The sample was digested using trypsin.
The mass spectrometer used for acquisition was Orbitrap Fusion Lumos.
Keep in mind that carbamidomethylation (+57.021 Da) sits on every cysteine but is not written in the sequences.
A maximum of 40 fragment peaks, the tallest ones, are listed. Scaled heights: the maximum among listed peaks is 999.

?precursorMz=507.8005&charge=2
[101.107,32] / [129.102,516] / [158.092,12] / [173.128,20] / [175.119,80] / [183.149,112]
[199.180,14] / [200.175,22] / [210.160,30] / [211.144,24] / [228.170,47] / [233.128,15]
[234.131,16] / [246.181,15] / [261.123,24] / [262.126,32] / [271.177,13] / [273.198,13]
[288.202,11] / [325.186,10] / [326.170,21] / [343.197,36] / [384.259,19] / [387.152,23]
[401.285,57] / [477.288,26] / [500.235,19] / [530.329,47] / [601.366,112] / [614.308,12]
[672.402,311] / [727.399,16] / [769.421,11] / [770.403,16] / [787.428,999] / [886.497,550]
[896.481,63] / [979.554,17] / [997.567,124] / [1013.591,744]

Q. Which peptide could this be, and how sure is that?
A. KVDAAELLR [near certain, 99%]

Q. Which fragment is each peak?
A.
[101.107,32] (a1) / [129.102,516] (unassigned) / [158.092,12] (y1-NH3) / [173.128,20] (unassigned) / [175.119,80] (y1) / [183.149,112] (unassigned)
[199.180,14] (unassigned) / [200.175,22] (a2) / [210.160,30] (b2-H2O) / [211.144,24] (b2-NH3) / [228.170,47] (b2) / [233.128,15] (unassigned)
[234.131,16] (b5-H2O^2) / [246.181,15] (unassigned) / [261.123,24] (unassigned) / [262.126,32] (unassigned) / [271.177,13] (y2-NH3) / [273.198,13] (unassigned)
[288.202,11] (y2) / [325.186,10] (b3-H2O) / [326.170,21] (b3-NH3) / [343.197,36] (b3) / [384.259,19] (y3-NH3) / [387.152,23] (internal DAAE)
[401.285,57] (y3) / [477.288,26] (unassigned) / [500.235,19] (unassigned) / [530.329,47] (y4) / [601.366,112] (y5) / [614.308,12] (b6)
[672.402,311] (y6) / [727.399,16] (b7) / [769.421,11] (y7-H2O) / [770.403,16] (y7-NH3) / [787.428,999] (y7) / [886.497,550] (y8)
[896.481,63] (unassigned) / [979.554,17] (unassigned) / [997.567,124] (unassigned) / [1013.591,744] (unassigned)

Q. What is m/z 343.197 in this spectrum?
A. m/z 343.197 is due to b3, that is, the first 3 residues (KVD), charge 1+.

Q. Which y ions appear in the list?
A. y1, y2, y3, y4, y5, y6, y7 and y8.

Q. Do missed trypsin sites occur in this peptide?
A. 1 altogether: after K1.

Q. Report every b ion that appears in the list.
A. b2, b3, b6 and b7.